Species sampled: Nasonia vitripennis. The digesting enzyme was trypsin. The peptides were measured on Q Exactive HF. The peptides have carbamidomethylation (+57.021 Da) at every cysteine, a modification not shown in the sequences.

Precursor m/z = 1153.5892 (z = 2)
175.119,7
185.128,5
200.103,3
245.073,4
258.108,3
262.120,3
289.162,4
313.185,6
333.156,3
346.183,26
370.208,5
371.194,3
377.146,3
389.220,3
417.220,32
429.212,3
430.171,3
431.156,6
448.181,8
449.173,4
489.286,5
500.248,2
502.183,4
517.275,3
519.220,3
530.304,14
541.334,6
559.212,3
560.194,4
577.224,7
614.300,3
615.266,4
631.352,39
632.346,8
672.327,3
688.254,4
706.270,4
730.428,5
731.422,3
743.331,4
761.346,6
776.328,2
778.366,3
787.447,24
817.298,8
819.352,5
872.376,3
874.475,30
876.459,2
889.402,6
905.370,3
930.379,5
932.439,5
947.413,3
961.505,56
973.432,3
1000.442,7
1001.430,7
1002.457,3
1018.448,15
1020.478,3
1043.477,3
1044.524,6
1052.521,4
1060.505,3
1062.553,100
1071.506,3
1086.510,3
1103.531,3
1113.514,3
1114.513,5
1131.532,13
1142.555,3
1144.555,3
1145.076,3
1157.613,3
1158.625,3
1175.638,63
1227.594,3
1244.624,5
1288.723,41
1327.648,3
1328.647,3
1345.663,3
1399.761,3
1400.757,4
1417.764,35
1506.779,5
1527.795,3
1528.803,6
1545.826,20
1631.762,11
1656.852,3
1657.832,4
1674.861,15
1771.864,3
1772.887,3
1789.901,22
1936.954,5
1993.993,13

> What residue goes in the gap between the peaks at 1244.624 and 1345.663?
The gap amounts to 101.039; the matching residue is threonine (T) at residue mass 101.048.

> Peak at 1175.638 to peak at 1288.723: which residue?
The residue matching the gap of 113.085 is leucine or isoleucine (L/I), residue mass 113.084.

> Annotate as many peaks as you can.
175.119 [y1 +R] | 289.162 [y2 +N] | 346.183 [y3 +G] | 417.220 [y4 +A] | 530.304 [y5 +L] | 631.352 [y6 +T] | 787.447 [y8 +GV] | 874.475 [y9 +S] | 961.505 [y10 +S] | 1062.553 [y11 +T] | 1175.638 [y12 +L] | 1288.723 [y13 +L] | 1417.764 [y14 +E] | 1545.826 [y15 +Q] | 1674.861 [y16 +E] | 1789.901 [y17 +D] | 1936.954 [y18 +F] | 1993.993 [y19 +G] | 185.128 [b2 +LA] | 313.185 [b3 +Q] | 370.208 [b4 +G] | 517.275 [b5 +F] | 761.346 [b7 +DE] | 889.402 [b8 +Q] | 1018.448 [b9 +E] | 1131.532 [b10 +L] | 1244.624 [b11 +L] | 1345.663 [b12 +T] | 1399.761 [y14-H2O] | 1528.803 [y15-NH3] | 1656.852 [y16-H2O] | 1052.521 [y20-H2O++] | 500.248 [b5-NH3] | 743.331 [b7-H2O] | 872.376 [b8-NH3] | 1000.442 [b9-H2O] | 1001.430 [b9-NH3] | 1113.514 [b10-H2O] | 1114.513 [b10-NH3] | 1227.594 [b11-NH3] | 1327.648 [b12-H2O] | 1328.647 [b12-NH3] | 1103.531 [a10] | 1145.076 [prec-NH3++] | 200.103 [internal AQ] | 258.108 [internal EQ] | 333.156 [internal QGF] | 371.194 [internal QEL] | 448.181 [internal QGFD] | 1400.757 [y14-H2O M+1]

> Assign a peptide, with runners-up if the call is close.
LAQGFDEQELLTSSGVTLAGNR - 99%

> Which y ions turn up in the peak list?
y1, y2, y3, y4, y5, y6, y8, y9, y10, y11, y12, y13, y14, y15, y16, y17, y18 and y19.

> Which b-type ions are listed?
b2, b3, b4, b5, b7, b8, b9, b10, b11 and b12.